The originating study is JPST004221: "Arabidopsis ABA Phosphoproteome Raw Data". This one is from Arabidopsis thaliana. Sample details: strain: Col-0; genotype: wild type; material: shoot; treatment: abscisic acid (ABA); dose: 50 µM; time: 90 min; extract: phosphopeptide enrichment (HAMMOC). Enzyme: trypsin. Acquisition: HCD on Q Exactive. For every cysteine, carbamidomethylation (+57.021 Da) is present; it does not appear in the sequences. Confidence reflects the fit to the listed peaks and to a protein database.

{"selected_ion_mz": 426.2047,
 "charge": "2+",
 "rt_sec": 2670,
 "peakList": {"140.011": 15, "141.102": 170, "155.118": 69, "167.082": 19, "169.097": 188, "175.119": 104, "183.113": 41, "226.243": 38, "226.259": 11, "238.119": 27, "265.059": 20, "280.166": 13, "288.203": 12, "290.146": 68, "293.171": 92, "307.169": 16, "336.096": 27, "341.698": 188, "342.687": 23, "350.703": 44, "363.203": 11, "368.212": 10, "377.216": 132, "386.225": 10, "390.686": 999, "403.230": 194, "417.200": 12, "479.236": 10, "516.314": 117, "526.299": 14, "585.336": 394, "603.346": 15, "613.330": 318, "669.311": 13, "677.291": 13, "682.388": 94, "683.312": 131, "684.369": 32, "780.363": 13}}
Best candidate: APS(ph)IIDR (0.50) or APS(ph)LLDR (0.50)
Observed mass: 850.395 Da
Marked peaks (best match): {"a2": 141.102, "b2": 169.097, "y1": 175.119, "b3-H3PO4": 238.119, "int PS(ph)": 265.059, "y2": 290.146, "y5-H3PO4^2+": 293.171, "b3": 336.096, "y6-H3PO4^2+": 341.698, "parent-H3PO4^2+": 377.216, "y6^2+": 390.686, "y3": 403.230, "parent-H2O^2+": 417.200, "y4": 516.314, "y5-H3PO4": 585.336, "b6": 677.291, "y6-H3PO4": 682.388, "y5": 683.312, "y6": 780.363}